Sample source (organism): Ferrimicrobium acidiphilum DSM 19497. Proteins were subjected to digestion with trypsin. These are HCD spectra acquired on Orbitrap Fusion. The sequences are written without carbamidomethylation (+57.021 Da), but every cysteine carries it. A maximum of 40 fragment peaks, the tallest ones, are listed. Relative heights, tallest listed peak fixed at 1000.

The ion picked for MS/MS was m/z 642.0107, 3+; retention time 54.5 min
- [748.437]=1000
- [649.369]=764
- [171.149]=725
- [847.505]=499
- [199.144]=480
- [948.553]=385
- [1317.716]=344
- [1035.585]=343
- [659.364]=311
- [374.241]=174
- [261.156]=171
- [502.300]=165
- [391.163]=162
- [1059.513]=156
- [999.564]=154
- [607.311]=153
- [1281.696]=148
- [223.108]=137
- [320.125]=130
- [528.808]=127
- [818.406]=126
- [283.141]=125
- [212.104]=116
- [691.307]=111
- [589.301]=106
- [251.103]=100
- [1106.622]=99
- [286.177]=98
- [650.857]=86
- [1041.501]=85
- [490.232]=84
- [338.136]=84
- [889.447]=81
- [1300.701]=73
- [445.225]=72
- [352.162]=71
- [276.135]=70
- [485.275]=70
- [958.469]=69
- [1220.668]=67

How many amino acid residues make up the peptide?
Its length is 18 residues.

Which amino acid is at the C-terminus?
Lysine (K)

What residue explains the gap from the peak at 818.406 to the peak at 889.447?
The gap amounts to 71.041; the matching residue is alanine (A) at residue mass 71.037.

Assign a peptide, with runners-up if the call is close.
VVSYSAPNASTVVFQLNK
ID confidence: secure

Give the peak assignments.
171.15: a2, 199.14: b2, 212.10: int(PN), 223.11: int(SY-CO), 251.10: int(SY), 261.16: y2, 276.14: int(FQ), 283.14: int(APN), 286.18: b3, 320.13: int(SYS-H2O), 338.14: int(SYS), 374.24: y3, 485.28: y4-NH3, 502.30: y4, 589.30: b6-H2O, 607.31: b6, 649.37: y5, 650.86: y12-NH3²⁺, 659.36: y12²⁺, 748.44: y6, 818.41: b8, 847.51: y7, 889.45: b9, 948.55: y8, 958.47: b10-H2O, 1035.59: y9, 1059.51: b11-H2O, 1106.62: y10, 1220.67: y11, 1300.70: y12-NH3, 1317.72: y12